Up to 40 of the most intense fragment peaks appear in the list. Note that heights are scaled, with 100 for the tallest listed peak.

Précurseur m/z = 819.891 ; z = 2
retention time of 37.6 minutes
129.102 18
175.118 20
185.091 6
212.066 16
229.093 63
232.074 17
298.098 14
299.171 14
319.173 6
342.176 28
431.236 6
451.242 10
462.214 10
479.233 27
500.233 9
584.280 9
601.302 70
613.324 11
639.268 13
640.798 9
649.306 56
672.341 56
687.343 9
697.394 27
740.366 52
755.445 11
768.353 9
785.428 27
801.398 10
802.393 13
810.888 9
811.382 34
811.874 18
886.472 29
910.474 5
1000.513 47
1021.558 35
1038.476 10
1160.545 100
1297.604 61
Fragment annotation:
- 175.12: y1
- 319.17: y3
- 601.30: y6
- 672.34: y7
- 785.43: y8
- 886.47: y9
- 1000.51: y10
- 1160.55: y11
- 1297.60: y12
- 649.31: y12^2
- 229.09: b2
- 342.18: b3
- 479.23: b4
- 639.27: b5
- 1038.48: b9
- 584.28: y6-NH3
- 640.80: y12-NH3^2
- 212.07: b2-NH3
- 451.24: a4
- 810.89: prec-H2O^2
- 811.38: prec-NH3^2
- 298.10: internal HC(+57.02)
Sequence: NNIHC(+57.02)NTIAPNAGSR (confident)
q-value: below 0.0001; Protein match: Peroxisomal multifunctional enzyme type 2 (Hsd17b4, P51660); Residues: 185-199; Measured neutral mass: 1637.767 Da; Order taken from the database: P10-A12, G13-S14

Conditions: The sample comes from Mus musculus. The sample: genotype: wild type. Proteolysis was carried out with trypsin. Fragmentation by HCD; spectra measured on Q Exactive Plus.